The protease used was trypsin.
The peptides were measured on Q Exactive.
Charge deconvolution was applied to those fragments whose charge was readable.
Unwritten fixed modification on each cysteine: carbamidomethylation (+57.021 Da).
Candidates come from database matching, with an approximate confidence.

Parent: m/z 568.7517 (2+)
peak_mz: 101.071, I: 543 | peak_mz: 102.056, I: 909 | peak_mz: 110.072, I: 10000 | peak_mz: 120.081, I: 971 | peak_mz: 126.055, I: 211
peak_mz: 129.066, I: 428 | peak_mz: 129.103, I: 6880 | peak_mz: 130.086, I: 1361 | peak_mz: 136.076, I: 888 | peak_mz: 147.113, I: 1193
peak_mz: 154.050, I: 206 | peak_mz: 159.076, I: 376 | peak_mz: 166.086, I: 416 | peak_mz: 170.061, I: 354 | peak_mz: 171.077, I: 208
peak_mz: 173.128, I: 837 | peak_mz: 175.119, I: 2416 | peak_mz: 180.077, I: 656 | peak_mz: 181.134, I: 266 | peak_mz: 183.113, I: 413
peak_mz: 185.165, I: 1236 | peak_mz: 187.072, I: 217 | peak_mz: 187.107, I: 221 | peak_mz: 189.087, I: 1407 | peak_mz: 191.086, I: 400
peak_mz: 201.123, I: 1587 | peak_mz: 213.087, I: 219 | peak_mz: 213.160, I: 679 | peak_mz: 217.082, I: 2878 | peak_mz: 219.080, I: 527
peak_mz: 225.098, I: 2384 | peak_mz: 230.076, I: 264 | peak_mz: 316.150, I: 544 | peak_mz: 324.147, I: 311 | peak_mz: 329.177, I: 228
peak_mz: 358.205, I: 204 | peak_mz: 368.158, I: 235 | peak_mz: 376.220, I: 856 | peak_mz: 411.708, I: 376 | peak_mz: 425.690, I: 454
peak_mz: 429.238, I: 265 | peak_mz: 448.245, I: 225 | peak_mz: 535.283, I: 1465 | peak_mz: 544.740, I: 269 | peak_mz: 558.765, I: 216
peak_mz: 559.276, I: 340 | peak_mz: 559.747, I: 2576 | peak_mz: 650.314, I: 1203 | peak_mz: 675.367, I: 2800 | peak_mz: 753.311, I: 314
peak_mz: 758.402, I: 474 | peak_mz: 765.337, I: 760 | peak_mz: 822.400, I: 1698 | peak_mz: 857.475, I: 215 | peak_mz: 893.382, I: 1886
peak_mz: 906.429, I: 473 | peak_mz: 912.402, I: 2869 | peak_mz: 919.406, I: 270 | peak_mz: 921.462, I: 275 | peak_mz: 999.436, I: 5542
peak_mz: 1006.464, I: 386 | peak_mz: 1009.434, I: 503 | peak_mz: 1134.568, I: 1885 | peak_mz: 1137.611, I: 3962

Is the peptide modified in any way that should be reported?
The answer is no.

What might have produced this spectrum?
- HSFDDSVSSR 0.99

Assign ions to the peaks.
imm. H (110.072) | y9+ (999.436) | y8+ (912.402) | precursor-H2O++ (559.747) | y1+ (175.119) | b2+ (225.098) | y5+ (535.283) | y6+ (650.314) | imm. F (120.081) | y7+ (765.337) | y4+ (448.245) | internal SV (187.107)